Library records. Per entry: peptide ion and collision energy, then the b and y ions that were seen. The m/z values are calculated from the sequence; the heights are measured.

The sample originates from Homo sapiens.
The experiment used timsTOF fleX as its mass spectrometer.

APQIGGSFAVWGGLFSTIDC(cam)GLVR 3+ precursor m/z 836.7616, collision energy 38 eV
```text
mz 928.489 abund 1000 <b10>
mz 1020.514 abund 833 <y9>
mz 933.482 abund 583 <y8>
mz 1167.583 abund 517 <y10>
mz 840.432 abund 167 <y15^2+>
```

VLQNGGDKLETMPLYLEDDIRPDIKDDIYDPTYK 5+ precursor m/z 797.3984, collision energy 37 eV
```text
mz 786.367 abund 1000 <y6>
mz 1041.505 abund 712 <y17^2+>
mz 951.487 abund 671 <b17^2+>
mz 1155.600 abund 630 <b11>
mz 1129.505 abund 616 <y9>
mz 983.991 abund 575 <y16^2+>
mz 1014.478 abund 548 <y8>
mz 1201.107 abund 521 <b21^2+>
mz 1162.568 abund 301 <y19^2+>
mz 925.510 abund 192 <b9>
```

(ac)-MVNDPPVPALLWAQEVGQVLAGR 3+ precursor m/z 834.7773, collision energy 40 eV
```text
mz 1001.068 abund 1000 <y19^2+>
mz 1076.544 abund 408 <b10>
mz 1056.580 abund 377 <y10>
mz 854.481 abund 202 <y16^2+>
mz 952.541 abund 183 <y18^2+>
mz 1058.581 abund 171 <y20^2+>
mz 963.460 abund 160 <b9>
mz 892.423 abund 152 <b8>
mz 700.410 abund 105 <y7>
mz 928.521 abund 89 <y9>
mz 1127.617 abund 82 <y11>
```

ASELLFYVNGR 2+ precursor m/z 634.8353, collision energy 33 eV
```text
mz 608.315 abund 1000 <y5>
mz 1110.594 abund 803 <y9>
mz 981.552 abund 758 <y8>
mz 755.383 abund 167 <y6>
mz 868.468 abund 151 <y7>
```

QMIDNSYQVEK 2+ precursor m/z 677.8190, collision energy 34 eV
```text
mz 982.448 abund 1000 <y8>
mz 867.421 abund 535 <y7>
mz 980.414 abund 488 <b8>
mz 852.356 abund 442 <b7>
mz 1095.532 abund 407 <y9>
```

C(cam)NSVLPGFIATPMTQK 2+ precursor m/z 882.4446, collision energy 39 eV
```text
mz 1036.550 abund 1000 <y9>
mz 1190.624 abund 765 <y11>
mz 1059.529 abund 515 <b10>
mz 889.481 abund 147 <y8>
mz 1093.571 abund 147 <y10>
```

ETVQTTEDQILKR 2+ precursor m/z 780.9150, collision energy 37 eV
```text
mz 1032.448 abund 1000 <b9>
mz 1231.664 abund 1000 <y10>
mz 904.389 abund 911 <b8>
mz 1002.558 abund 778 <y8>
mz 1103.605 abund 755 <y9>
mz 772.468 abund 222 <y6>
```

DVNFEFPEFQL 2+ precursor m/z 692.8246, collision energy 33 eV
```text
mz 978.420 abund 1000 <b8>
mz 1056.504 abund 667 <y8>
mz 1125.489 abund 656 <b9>
mz 849.378 abund 484 <b7>
mz 1170.547 abund 387 <y9>
mz 909.435 abund 140 <y7>
```

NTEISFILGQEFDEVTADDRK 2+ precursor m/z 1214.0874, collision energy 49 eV
```text
mz 933.464 abund 1000 <y8>
mz 1103.573 abund 576 <b10>
mz 1232.616 abund 545 <b11>
mz 1048.491 abund 379 <y9>
mz 918.493 abund 212 <b8>
mz 805.409 abund 182 <b7>
mz 1195.559 abund 182 <y10>
```

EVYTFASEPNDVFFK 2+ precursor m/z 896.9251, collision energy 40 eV
```text
mz 995.483 abund 1000 <y8>
mz 866.441 abund 952 <y7>
mz 1082.515 abund 595 <y9>
mz 1153.552 abund 595 <y10>
mz 927.409 abund 500 <b8>
```

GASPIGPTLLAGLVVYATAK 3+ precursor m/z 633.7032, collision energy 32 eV
```text
mz 992.578 abund 1000 <y10>
mz 1148.667 abund 738 <b13>
mz 907.525 abund 607 <b10>
mz 921.540 abund 583 <y9>
mz 978.562 abund 476 <b11>
mz 864.519 abund 345 <y8>
mz 1035.583 abund 333 <b12>
mz 794.441 abund 310 <b9>
mz 737.437 abund 143 <y15^2+>
mz 580.309 abund 119 <b7>
```

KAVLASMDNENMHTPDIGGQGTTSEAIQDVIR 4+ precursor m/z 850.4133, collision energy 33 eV
```text
mz 991.459 abund 1000 <b19^2+>
mz 877.895 abund 971 <b16^2+>
mz 1131.600 abund 814 <y10>
mz 1055.488 abund 800 <b20^2+>
mz 1030.553 abund 686 <y9>
mz 1083.999 abund 686 <b21^2+>
mz 934.438 abund 643 <b17^2+>
mz 962.948 abund 586 <b18^2+>
mz 1134.523 abund 457 <b22^2+>
mz 1328.603 abund 343 <b26^2+>
mz 814.478 abund 186 <y7>
mz 943.521 abund 171 <y8>
mz 820.382 abund 143 <b15^2+>
```

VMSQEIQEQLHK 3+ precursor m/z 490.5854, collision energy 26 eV
```text
mz 1024.542 abund 1000 <y8>
mz 895.500 abund 734 <y7>
mz 1239.633 abund 696 <y10>
mz 945.435 abund 607 <b8>
mz 1152.601 abund 544 <y9>
```